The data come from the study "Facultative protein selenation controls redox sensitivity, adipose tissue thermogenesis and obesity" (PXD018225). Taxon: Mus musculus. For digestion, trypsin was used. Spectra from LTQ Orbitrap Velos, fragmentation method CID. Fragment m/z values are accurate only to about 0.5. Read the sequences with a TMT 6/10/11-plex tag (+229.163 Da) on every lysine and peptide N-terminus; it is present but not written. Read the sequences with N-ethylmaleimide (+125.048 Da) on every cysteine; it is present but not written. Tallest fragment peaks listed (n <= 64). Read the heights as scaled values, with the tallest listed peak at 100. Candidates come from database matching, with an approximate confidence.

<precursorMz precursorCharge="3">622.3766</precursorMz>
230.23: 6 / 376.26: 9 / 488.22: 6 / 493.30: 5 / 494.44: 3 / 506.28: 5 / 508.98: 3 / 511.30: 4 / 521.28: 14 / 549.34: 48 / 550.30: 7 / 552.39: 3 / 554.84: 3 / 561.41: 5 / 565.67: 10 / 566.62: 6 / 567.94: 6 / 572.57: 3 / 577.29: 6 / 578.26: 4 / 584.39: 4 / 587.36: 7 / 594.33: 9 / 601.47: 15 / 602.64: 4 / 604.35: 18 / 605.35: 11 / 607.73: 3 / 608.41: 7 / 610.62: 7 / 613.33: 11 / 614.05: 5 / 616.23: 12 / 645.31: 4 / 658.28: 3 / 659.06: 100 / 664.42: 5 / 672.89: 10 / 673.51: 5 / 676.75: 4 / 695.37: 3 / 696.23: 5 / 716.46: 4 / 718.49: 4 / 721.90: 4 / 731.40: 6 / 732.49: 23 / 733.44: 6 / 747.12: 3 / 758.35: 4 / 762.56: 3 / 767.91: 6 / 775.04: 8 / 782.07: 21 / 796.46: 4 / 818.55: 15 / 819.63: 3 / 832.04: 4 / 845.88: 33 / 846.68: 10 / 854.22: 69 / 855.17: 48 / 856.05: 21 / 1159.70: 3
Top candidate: SGFPLLKDFVQR
Estimated confidence: 0.99
Mods: only the fixed ones
Theoretical neutral mass: 1864.0976 Da
Precursor error: +5.5 ppm
Bond coverage: 8 of 11
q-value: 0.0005
Taxon: Mus musculus
Precursor neutral mass: 1864.108 Da
Interpreted peaks: 659.06 (b8²⁺), 549.34 (y4), 845.88 (b11²⁺), 732.49 (b9²⁺), 782.07 (b10²⁺), 601.47 (b7²⁺), 521.28 (b3), 672.89 (y9²⁺), 775.04 (y11²⁺), 550.30 (y4 M+1), 731.40 (b5), 567.94 (y7²⁺), 493.30 (a3), 664.42 (y5)